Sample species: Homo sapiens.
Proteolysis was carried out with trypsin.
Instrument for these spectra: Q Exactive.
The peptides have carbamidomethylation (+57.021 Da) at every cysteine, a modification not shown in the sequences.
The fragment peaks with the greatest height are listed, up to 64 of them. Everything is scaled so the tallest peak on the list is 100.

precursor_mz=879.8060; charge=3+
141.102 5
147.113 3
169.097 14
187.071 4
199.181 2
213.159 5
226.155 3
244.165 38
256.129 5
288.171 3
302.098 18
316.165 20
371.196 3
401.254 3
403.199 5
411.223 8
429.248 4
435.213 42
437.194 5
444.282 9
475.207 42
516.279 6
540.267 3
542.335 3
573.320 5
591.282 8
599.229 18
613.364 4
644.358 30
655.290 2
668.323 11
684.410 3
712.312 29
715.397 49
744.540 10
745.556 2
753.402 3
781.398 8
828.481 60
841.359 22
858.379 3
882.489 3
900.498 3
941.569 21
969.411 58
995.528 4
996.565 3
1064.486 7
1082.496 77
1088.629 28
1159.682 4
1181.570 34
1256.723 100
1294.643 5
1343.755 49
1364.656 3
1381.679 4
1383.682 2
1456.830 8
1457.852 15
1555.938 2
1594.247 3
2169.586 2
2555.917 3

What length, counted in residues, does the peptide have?
25 residues.

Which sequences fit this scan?
1. N[Deamidated]ADPAELEQIVLSPAFILAAESLPK: 98%

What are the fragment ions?
141.102 int PA-CO, 147.113 y1, 169.097 int PA, 187.071 b2, 213.159 int IV, 226.155 y2-H2O, 244.165 y2, 256.129 int SPA, 302.098 b3, 316.165 int PAF, 403.199 int SPAF, 411.223 int PAEL, 429.248 int PAFI, 444.282 y4, 540.267 int PAELE, 542.335 int PAFIL, 573.320 y5, 599.229 b6, 644.358 y6, 668.323 int PAELEQ, 712.312 b7, 715.397 y7, 828.481 y8, 841.359 b8, 941.569 y9, 969.411 b9, 1064.486 b10-H2O, 1082.496 b10, 1088.629 y10, 1159.682 y11, 1181.570 b11, 1256.723 y12, 1294.643 b12, 1343.755 y13, 1364.656 b13-NH3, 1381.679 b13, 1456.830 y14

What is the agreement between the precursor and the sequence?
Calculated m/z 879.8056 implies an error of +0.5 ppm.

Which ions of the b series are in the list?
b2, b3, b6, b7, b8, b9, b10, b11, b12 and b13.

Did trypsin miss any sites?
No, none.

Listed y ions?
y1, y2, y4, y5, y6, y7, y8, y9, y10, y11, y12, y13 and y14.